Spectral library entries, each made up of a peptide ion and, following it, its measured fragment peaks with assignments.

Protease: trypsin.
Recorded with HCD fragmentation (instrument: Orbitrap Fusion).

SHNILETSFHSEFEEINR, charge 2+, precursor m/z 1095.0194
167.5251 6
173.4609 91
173.4704 28
175.1190 27 y1+
199.1793 5
200.1394 14 int NI-CO
208.0723 10
219.1124 5
225.0982 100 b2+
228.1345 19 int NI
229.1180 7
237.8582 6
246.1811 5
258.1455 7
280.1036 7
289.1617 12 y2+
292.1287 9
339.1414 99 b3+
341.2181 9 int NIL
356.1940 9
380.1670 6
393.1890 9
402.2465 15 y3+
413.2026 14
424.2310 21 a4+
452.2255 70 b4+
531.2867 15 y4+
537.3140 9 a5+
540.3340 17
565.3095 36 b5+
660.3339 9 y5+
694.3536 23 b6+
795.3984 10 b7+
807.3978 14 y6+
817.3950 6
869.4009 7 y14++
894.3934 7 b15++
906.3931 6
927.5018 6
936.4295 10
939.9727 9
982.9722 21 y16++
1001.5007 10
1012.4791 7 b9-NH3+
1023.4728 29 y8+
1064.4852 9
1065.5040 7
1070.5500 7
1086.0142 8 precursor-H2O++
1086.5098 16 precursor-NH3++
1153.5929 8
1158.3164 7
1160.5341 36 y9+
1220.6071 8
1307.6007 31 y10+
1352.6520 10
1394.6379 28 y11+
1465.7307 8
1495.6830 51 y12+
1606.7125 8 y13-H2O+
1624.7217 47 y13+
1737.8087 43 y14+
1850.8932 13 y15+
1900.8505 8
Chance of being right: 0.99

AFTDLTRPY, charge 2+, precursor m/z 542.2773
110.0715 8
120.0808 100 imm F
126.0914 14
129.0661 7
129.1024 27
131.0816 7
136.0758 59 imm Y
143.1177 8
147.1128 18
155.0818 7
157.1336 28
159.0765 11
159.0918 14
171.1129 9
173.4668 31
175.1189 14
183.1491 10
185.0920 12
185.1284 12
187.0715 9
187.1442 10 int LT-CO
191.1179 70 a2+
197.1285 12 int LT-H2O
199.1806 19
201.1234 18 int DL-CO
213.0869 8
215.1392 14 int LT
217.0818 10 int TD
219.1131 25 b2+
227.1754 9
228.1344 11
229.1184 10 int DL
235.1442 17
244.0928 8
244.1659 11
249.1236 8 int FT
279.1342 22 y2+
288.2028 7
328.1143 13
339.2029 6
360.1991 6
415.2121 10
435.2359 8 y3+
482.9766 7
491.9263 7
492.2594 8
497.7542 11 y8-H2O++
517.3068 9
533.2729 10 precursor-H2O++
536.2832 30 y4+
558.9543 6
644.2917 8
649.3670 30 y5+
658.4143 8
660.3574 15
673.8503 9
721.8710 6
722.3740 10
764.3941 30 y6+
772.4891 7
805.4229 8 b7+
816.4899 12
855.5153 7
865.4418 69 y7+
Chance of being right: 0.99